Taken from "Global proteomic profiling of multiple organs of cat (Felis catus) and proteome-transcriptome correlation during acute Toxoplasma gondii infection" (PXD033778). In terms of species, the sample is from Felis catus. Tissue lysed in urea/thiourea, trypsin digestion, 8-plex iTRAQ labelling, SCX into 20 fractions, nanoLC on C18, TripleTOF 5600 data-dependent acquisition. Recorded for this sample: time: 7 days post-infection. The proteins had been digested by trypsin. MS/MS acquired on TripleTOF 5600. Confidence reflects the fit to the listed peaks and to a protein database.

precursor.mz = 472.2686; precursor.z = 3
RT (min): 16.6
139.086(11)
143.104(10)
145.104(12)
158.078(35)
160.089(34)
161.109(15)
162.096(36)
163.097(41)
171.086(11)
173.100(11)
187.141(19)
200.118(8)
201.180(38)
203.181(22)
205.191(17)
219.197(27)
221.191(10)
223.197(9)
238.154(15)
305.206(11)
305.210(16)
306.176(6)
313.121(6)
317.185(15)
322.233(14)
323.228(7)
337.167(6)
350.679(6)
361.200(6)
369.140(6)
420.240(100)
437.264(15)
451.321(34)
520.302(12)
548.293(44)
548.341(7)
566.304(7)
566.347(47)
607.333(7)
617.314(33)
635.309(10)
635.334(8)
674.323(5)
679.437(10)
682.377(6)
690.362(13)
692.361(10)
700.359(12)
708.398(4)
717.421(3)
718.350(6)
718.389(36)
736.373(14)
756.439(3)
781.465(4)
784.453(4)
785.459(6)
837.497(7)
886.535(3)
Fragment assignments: y_1 = 451.321, y_2 = 566.347, y_3 = 679.437, b_1 = 420.240, b_2 = 548.293, b_3 = 635.334, b_4 = 736.373, y_2-H2O = 548.341, b_3-H2O = 617.314, a_2 = 520.302, a_3 = 607.333
Rank 1: (itraq8)-DQSTIDK(itraq8)
Probability: 98%
Theoretical neutral mass: 1413.7925 Da; Mass error: -6.0 ppm; Intensity explained: 33%; Neutral mass: 1413.784 Da; Order not shown by the fragments: none